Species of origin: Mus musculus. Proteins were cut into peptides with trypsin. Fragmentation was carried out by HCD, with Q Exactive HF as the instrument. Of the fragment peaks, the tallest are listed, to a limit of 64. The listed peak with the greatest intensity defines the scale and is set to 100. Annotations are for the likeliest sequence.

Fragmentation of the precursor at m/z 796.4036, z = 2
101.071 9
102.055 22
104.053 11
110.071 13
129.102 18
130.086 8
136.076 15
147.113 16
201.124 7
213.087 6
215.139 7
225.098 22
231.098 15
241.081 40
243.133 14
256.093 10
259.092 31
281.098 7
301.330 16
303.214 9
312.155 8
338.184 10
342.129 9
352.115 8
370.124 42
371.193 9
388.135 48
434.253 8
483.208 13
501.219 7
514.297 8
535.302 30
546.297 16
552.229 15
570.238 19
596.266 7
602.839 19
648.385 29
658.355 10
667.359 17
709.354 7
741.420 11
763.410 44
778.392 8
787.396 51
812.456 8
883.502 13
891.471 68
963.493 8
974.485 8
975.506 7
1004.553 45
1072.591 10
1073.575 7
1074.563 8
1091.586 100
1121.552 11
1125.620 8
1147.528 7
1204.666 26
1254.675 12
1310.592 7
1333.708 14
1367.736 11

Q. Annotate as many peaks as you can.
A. 147.113 is y1 +K; 303.214 is y2 +R; 434.253 is y3 +M; 535.302 is y4 +T; 648.385 is y5 +I; 763.410 is y6 +D; 891.471 is y7 +Q; 1004.553 is y8 +L; 1091.586 is y9 +S; 546.297 is y9 2+; 1204.666 is y10 +L; 602.839 is y10 2+; 1333.708 is y11 +E; 667.359 is y11 2+; 259.092 is b2 +EE; 388.135 is b3 +E; 501.219 is b4 +L; 129.102 is y1-H2O; 130.086 is y1-NH3; 1073.575 is y9-H2O; 1074.563 is y9-NH3; 658.355 is y11-H2O 2+; 241.081 is b2-H2O; 370.124 is b3-H2O; 483.208 is b4-H2O; 570.238 is b5-H2O; 102.055 is a1; 231.098 is a2; 787.396 is p-H2O 2+; 201.124 is int LS; 215.139 is int IT; 243.133 is int EL; 101.071 is Q immonium; 104.053 is M immonium

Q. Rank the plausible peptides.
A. EEELSLQDITMRK [confident, 99%]

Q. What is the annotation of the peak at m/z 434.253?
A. Identity of m/z 434.253: y3 - the last 3 residues (MRK), charge 1+.